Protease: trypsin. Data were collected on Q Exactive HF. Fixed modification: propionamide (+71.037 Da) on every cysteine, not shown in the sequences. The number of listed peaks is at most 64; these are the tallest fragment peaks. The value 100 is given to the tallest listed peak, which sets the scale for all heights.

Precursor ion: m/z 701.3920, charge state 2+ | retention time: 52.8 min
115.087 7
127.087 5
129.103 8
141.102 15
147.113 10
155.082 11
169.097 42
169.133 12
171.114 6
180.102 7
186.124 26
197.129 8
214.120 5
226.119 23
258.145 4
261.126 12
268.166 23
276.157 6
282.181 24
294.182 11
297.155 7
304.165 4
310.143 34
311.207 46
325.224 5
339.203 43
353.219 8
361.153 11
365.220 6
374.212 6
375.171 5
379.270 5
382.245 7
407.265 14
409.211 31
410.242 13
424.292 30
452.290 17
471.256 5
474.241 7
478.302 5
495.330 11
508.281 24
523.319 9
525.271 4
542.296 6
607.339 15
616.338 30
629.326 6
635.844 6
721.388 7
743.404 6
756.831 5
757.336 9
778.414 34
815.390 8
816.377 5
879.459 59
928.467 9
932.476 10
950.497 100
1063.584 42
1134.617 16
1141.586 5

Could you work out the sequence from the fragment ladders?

For precursor m/z 701.3920 and charge 2+: neutral mass 1400.769 Da.

y fragments, read from the C-terminus, starting with one water and one proton (19.018):
y1 147.113: +128.095 = K
y2 310.143: +163.030 = M(+31.99)
y3 409.211: +99.068 = V
y4 508.281: +99.070 = V
y6 721.388: +213.107 = a gap that could be G + R, or N + V
y7 778.414: +57.026 = G
y8 879.459: +101.045 = T
y9 950.497: +71.038 = A
y10 1063.584: +113.087 = L/I
y11 1134.617: +71.033 = A
End of the y ladder to MH+: 267.16 = a stretch of undetermined residues

Here is the b series, read from the N-terminus and starting from a proton (1.007):
b2 171.114: +170.107 = a gap that could be A + V, or G + L/I
b3 268.166: +97.052 = P
b4 339.203: +71.037 = A
b5 452.290: +113.087 = L/I
b6 523.319: +71.029 = A

What the steps support is [gap 170.107]PALATG[gap 213.107]VVM(+31.99)K; they leave the rest open. L = Leu or Ile.

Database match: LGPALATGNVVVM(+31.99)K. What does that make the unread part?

The gap of 170.107 is LG, calculated 170.106.
The gap of 213.107 is NV, calculated 213.111.
Peptide mass: 1400.770 Da (calculated).

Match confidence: good, 90%
Ion assignments:
- y1, 147.113
- y2, 310.143
- y3, 409.211
- y4, 508.281
- y6, 721.388
- y7, 778.414
- y8, 879.459
- y9, 950.497
- y10, 1063.584
- y11, 1134.617
- y12^2, 616.338
- b2, 171.114
- b3, 268.166
- b4, 339.203
- b5, 452.290
- b6, 523.319
- y1-H2O, 129.103
- y9-H2O, 932.476
- y13-H2O^2, 635.844
- a4, 311.207
- a5, 424.292
- a6, 495.330
- int(GP-CO), 127.087
- int(PA-CO), 141.102
- int(GP), 155.082
- int(PA), 169.097
- int(NV-CO), 186.124
- int(NV), 214.120
- int(GPA), 226.119
- int(PAL), 282.181
- int(PALA), 353.219